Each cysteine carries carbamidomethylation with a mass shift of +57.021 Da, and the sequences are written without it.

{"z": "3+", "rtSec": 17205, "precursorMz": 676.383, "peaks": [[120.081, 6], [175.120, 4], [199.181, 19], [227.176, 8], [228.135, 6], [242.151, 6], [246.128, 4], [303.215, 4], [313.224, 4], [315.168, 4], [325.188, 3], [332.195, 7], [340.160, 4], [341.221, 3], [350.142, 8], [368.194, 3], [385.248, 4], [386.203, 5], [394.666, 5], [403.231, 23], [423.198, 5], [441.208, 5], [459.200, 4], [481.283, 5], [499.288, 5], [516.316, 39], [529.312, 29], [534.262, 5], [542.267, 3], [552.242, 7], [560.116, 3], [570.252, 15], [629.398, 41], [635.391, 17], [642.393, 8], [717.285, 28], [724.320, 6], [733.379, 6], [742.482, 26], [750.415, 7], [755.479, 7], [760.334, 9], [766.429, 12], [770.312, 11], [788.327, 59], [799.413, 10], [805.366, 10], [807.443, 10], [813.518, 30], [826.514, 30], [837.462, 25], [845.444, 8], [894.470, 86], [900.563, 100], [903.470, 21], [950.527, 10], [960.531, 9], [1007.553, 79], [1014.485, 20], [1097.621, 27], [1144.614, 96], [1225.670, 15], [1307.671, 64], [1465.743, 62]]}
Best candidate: LLPGGGATEM(ox)AISALLLANAK
Match confidence: 0.90
Modified residues: oxidation on M10
Theoretical neutral mass: 2026.1133 Da
Matched intensity: 28%
Backbone bonds with an ion: 9 of 20
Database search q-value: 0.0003
Protein match: T-complex protein 1 subunit gamma (BN1205_043850, B9Q045)
Residues: 410-430
Observed mass: 2026.127 Da
Fragment matches: 199.181 a2; 227.176 b2; 315.168 y3-NH3; 325.188 internal-LPGG; 332.195 y3; 340.160 internal-PGGGA; 385.248 internal-ISAL; 386.203 y4-NH3; 403.231 y4; 441.208 internal-PGGGAT; 499.288 y5-NH3; 516.316 y5; 629.398 y6; 742.482 y7; 813.518 y8; 900.563 y9; 1014.485 b11

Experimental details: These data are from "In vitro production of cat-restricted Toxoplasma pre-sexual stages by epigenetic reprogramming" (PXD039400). The study's record names Homo sapiens and Toxoplasma gondii RH. Digestion protease: trypsin. Spectrometer: Q Exactive HF.